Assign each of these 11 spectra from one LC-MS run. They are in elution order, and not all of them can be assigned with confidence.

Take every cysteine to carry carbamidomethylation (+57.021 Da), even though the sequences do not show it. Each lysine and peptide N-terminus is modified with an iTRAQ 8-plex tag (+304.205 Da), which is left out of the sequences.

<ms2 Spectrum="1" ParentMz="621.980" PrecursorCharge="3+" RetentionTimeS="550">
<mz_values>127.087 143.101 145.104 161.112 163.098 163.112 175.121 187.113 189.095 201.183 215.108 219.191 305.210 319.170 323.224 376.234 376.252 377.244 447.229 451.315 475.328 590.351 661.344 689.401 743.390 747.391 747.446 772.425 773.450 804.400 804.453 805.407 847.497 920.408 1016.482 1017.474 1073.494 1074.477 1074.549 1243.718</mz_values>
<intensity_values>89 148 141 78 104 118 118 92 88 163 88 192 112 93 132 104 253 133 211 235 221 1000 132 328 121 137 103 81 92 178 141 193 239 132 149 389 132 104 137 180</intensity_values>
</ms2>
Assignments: 590.35: b3+ | 689.40: b4+ | 376.25: b1+ | 847.50: b6+ | 475.33: b2+ | 447.23: y4+ | 805.41: y8+ iso1 | 804.40: y8+ | 1016.48: y10+ | 747.39: y7+ | 1073.49: y11+ | 175.12: y1+ | 319.17: y3+
Leading candidate: AVDVTGPDGSNVQGSR isolated at M+1, 0.75

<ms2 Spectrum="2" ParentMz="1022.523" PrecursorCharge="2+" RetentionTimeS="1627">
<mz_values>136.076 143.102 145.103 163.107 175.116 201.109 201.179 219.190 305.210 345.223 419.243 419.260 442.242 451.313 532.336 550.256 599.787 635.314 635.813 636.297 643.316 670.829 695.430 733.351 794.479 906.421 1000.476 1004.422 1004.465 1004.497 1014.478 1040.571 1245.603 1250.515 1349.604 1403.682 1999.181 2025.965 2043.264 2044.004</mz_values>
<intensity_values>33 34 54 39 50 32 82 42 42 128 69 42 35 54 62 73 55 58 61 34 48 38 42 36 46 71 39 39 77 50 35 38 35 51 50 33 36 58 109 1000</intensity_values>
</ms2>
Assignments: 2044.00: precursor+ | 345.22: y3+ | 1004.47: y10+ | 532.34: b2+ | 1250.52: y12+ | 175.12: y1+ | 1349.60: y13+ | 794.48: b4+ | 419.26: b1+ | 305.21: whole tag | 733.35: y7+ | 442.24: y4-H2O+ | 136.08: Imm-Y
Leading candidate: NLYVMDAAEGESN(+0.98)GLR, 0.65

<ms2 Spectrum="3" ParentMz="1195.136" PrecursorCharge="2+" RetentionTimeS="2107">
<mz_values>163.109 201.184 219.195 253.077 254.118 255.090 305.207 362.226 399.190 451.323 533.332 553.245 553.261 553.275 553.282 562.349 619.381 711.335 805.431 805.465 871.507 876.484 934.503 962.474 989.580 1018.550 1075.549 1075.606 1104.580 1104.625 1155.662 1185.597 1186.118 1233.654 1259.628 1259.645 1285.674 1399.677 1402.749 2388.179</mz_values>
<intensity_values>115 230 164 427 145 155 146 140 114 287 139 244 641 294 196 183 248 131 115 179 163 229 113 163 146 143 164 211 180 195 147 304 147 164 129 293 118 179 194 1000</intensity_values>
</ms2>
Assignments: 1185.60: precursor-H2O++ | 451.32: y1+ | 619.38: b4+ | 876.48: b6+ | 562.35: b3+ | 1104.58: b8+ | 805.47: b5+ | 1399.68: y9+ | 1233.65: b9+ | 1186.12: precursor-NH3++ | 989.58: b7+ | 1018.55: y6+
Leading candidate: GSLGWAIDEHFGSFEK isolated at M+1, 0.99

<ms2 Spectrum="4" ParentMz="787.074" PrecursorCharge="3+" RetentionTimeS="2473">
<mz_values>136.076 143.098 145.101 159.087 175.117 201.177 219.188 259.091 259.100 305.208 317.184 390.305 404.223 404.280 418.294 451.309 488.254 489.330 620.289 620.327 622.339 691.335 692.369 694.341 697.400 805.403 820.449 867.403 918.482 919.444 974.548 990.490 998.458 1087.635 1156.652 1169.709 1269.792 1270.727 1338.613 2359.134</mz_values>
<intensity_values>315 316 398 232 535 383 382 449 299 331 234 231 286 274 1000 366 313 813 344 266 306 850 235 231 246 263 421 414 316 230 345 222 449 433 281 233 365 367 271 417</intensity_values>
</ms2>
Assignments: 418.29: b1+ | 691.34: y6+ | 489.33: b2+ | 175.12: y1+ | 820.45: b5+ | 620.29: y5+ | 404.22: y3+ | 390.31: a1+ | 919.44: y8+ | 990.49: y9+
Leading candidate: IAPSM(+15.99)LSSDFAN(+0.98)LASETQR, 0.60; or IAPSM(+15.99)LSSDFANLASETQR isolated at M+1, 0.25

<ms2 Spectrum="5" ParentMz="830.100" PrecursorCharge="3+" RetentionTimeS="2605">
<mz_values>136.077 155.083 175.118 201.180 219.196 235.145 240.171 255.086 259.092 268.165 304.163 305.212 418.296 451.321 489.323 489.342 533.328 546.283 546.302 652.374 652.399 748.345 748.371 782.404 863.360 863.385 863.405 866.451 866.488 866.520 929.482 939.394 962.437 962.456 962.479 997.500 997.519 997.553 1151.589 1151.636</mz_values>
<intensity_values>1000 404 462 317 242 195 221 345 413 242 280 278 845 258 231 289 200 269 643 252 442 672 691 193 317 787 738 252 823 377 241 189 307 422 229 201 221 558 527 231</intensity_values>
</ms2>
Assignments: 136.08: Imm-Y | 418.30: b1+ | 866.49: b5+ | 863.39: y8+ | 748.37: y7+ | 546.30: y5+ | 1151.59: b8+ | 175.12: y1+ | 652.40: b3+ | 962.46: y9+ | 489.34: b2+ | 305.21: whole tag | 268.17: internal-PGI | 997.52: b6+
Leading candidate: IAYVDMPGIYVVN(+0.98)SDGSNLR, 0.98

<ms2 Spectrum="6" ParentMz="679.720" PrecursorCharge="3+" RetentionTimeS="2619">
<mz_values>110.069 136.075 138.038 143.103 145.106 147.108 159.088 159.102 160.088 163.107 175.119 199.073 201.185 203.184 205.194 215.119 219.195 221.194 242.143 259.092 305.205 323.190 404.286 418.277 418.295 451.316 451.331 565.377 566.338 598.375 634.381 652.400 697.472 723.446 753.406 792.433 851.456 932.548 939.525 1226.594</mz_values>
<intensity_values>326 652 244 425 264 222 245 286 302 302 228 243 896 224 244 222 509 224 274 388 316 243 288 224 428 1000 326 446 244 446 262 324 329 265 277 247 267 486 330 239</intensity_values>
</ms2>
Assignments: 451.32: y1+ | 598.38: y2+ | 418.30: b1+ | 939.53: b6+ | 652.40: b3+ | 723.45: b4+ | 634.38: b3-H2O+
Leading candidate: LFSASEASEIVFK isolated at M+1, 0.99

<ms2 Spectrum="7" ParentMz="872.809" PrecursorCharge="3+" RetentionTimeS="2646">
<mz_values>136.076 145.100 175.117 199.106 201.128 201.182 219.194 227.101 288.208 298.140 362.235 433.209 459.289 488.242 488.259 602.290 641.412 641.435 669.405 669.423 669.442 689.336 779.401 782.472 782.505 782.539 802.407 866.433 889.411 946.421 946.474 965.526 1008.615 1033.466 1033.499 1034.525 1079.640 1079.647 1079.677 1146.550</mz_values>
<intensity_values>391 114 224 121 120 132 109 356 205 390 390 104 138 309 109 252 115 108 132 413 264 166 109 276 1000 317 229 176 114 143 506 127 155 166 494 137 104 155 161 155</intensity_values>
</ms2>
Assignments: 782.51: b5+ | 946.47: y9+ | 1033.50: y10+ | 669.42: b4+ | 136.08: Imm-Y | 298.14: internal-PEA | 362.24: b1+ | 227.10: internal-PE | 488.24: y4+ | 602.29: y5+ | 802.41: y7+ | 175.12: y1+ | 1008.62: b7+ | 459.29: b2+ | 199.11: internal-PE-CO | 1079.64: b8+
Leading candidate: GPPILPEAYLDISGSSINPSER, 0.99

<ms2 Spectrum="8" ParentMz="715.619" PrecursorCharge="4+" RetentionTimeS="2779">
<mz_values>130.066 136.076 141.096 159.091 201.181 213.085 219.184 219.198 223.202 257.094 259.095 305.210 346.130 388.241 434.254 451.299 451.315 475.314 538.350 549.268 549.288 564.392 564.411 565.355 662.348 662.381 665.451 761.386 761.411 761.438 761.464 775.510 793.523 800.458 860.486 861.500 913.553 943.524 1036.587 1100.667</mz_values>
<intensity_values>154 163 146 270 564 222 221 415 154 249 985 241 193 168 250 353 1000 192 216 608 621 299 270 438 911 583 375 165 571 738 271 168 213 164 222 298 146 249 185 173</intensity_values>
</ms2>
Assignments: 451.32: y1+ | 761.44: b4+ | 549.29: b2+ | 665.45: y3+ | 564.41: y2+ | 159.09: Imm-W | 434.25: b1+ | 943.52: b6-H2O+ | 860.49: b5+ | 793.52: y4+ | 775.51: y4-H2O+
Leading candidate: EDIVVTTEDEEWDSIQTLK isolated at M+1, 0.90

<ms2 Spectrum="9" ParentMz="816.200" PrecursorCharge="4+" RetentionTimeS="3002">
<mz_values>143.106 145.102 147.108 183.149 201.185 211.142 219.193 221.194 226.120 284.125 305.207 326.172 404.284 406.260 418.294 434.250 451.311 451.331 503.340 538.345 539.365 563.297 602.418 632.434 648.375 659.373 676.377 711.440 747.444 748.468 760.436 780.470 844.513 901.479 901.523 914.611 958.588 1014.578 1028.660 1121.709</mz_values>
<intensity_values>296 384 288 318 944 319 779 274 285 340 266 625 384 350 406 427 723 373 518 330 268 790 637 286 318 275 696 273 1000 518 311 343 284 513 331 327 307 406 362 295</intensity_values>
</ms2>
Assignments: 747.44: b4+ | 451.31: y1+ | 406.26: b1+ | 780.47: y4+ | 538.35: y2+ | 632.43: b3+ | 844.51: b5+
Leading candidate: TLLDPLFNNVTYVEPGESSVIESK isolated at M+2, 0.55; or TLLDPLFN(+0.98)NVTYVEPGESSVIESK isolated at M+1, 0.20; or TLLDPLFNN(+0.98)VTYVEPGESSVIESK isolated at M+1, 0.15

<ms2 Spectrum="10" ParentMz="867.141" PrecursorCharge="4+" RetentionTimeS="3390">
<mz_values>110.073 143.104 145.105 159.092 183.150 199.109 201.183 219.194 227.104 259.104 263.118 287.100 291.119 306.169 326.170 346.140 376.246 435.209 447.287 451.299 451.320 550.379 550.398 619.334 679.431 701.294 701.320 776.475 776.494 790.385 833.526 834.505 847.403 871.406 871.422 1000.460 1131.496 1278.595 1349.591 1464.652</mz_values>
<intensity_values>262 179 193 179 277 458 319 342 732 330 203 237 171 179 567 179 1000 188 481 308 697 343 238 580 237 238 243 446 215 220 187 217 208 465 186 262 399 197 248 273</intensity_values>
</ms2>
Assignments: 376.25: b1+ | 619.33: b4+ | 326.17: internal-IDP | 447.29: b2+ | 871.41: y7+ | 1131.50: y9+ | 1464.65: y12+ | 1000.46: y8+ | 110.07: Imm-H | 1349.59: y11+ | 701.29: y5+ | 287.10: internal-GNN(+0.98) | 790.39: b7+ | 435.21: y3+
Leading candidate: AAGDGGGGNN(+0.98)GGDEEIDPLDAFMEGIHEEMR, 0.55; or AAGDGGGGNNGGDEEIDPLDAFMEGIHEEMR isolated at M+1, 0.30; or AAGDGGGGN(+0.98)NGGDEEIDPLDAFMEGIHEEMR, 0.10

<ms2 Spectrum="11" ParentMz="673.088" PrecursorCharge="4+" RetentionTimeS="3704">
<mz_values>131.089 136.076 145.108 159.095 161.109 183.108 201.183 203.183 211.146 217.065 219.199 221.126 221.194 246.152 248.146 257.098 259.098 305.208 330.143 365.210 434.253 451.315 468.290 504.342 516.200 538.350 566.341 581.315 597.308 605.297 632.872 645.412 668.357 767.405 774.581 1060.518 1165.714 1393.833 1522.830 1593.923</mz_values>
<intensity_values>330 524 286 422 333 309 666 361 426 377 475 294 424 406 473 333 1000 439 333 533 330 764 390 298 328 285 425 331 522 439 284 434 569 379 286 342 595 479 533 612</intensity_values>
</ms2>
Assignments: -
Leading candidate: no confident match

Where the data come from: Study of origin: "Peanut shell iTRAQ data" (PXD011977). Species of origin: Arachis hypogaea. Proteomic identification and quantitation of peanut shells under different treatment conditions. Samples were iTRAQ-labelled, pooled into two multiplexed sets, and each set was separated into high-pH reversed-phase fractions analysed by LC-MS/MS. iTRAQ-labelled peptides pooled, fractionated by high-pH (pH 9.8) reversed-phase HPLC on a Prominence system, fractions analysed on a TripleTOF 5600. Sample details: run type: fraction series; material: shell; extract: high-pH reversed-phase peptide fraction; itraq channels: mixed treatment conditions. The digestion used trypsin. Instrument: TripleTOF 5600.